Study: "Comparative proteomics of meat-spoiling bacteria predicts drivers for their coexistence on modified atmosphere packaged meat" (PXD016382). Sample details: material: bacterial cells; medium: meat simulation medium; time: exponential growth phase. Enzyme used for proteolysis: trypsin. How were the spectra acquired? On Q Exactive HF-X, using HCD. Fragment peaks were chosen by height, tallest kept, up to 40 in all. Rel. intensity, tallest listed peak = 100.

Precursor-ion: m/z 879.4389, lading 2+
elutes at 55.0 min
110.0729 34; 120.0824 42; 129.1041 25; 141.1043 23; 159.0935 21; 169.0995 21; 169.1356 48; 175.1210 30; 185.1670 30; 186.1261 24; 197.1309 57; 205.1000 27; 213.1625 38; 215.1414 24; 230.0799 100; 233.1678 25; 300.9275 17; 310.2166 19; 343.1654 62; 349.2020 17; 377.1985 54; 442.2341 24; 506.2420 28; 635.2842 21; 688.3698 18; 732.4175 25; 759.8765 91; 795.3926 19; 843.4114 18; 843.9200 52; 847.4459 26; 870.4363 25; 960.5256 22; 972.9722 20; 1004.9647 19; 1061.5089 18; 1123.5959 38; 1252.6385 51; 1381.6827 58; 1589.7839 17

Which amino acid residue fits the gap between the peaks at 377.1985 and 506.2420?
Observed difference: 129.0435. Matching residue: glutamate (E). Residue mass: 129.0426.

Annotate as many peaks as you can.
y(1) +R 175.1210, y(6) 732.4175, y(7) +D 847.4459, y(8) +I 960.5256, y(9) +Y 1123.5959, y(10) +E 1252.6385, y(12)(2+) +HE 759.8765, y(13) +A 1589.7839, y(13)(2+) 795.3926, y(14)(2+) +P 843.9200, b(2) +AP 169.0995, b(4) +AH 377.1985, b(5) +E 506.2420, b(6) +E 635.2842, b(12) 1381.6827, a(2) 141.1043, a(4) 349.2020, precursor-H2O(2+) 870.4363, immonium H 110.0729

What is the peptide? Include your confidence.
APAHEEYIDEILAMR, probability 99%

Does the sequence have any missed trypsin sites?
Missed sites: 0.